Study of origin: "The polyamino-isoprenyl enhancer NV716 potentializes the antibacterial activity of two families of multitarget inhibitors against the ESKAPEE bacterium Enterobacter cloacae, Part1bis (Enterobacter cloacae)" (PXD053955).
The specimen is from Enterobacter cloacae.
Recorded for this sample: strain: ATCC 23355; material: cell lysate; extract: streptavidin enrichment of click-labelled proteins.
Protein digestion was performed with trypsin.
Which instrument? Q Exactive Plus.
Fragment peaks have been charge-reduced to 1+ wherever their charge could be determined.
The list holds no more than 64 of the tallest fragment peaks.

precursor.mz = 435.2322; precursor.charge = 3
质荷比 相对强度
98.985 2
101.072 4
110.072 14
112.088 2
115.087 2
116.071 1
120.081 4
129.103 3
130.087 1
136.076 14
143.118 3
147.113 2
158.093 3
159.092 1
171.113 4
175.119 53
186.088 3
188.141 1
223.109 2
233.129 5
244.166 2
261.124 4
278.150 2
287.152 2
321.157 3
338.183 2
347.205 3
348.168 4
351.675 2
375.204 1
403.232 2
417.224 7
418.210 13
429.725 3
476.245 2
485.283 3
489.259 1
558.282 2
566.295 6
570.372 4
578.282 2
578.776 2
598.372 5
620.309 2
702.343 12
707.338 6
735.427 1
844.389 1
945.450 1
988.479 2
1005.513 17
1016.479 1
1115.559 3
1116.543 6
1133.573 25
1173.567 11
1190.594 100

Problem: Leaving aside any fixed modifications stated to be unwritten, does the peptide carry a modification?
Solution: No, there is none to report.

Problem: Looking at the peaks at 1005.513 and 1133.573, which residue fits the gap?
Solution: Observed difference: 128.060. Matching residue: glutamine (Q). Residue mass: 128.059.

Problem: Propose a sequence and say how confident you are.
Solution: LGQFRPEETAR
Probability correct: 90%

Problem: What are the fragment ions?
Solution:
101.07 immonium Q
112.09 immonium R-NH3
120.08 immonium F
143.12 a2
158.09 y1-NH3
171.11 b2
175.12 y1
186.09 internal GQ
347.21 y3
351.68 y6++
429.73 y7++
476.25 y4
489.26 internal GQFR
558.28 y9-H2O++
702.34 y6
988.48 y8-NH3
1005.51 y8
1115.56 y9-H2O
1116.54 y9-NH3
1133.57 y9
1173.57 y10-NH3
1190.59 y10

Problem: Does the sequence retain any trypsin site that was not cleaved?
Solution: Zero missed sites.

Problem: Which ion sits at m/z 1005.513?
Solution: It is y8 at m/z 1005.513: the last 8 residues (FRPEETAR), charge 1+.

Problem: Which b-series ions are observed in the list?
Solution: b2.

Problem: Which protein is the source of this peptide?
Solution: 3-dehydroquinate synthase (aroB, A0ABD0BLS1), residues 282 to 292.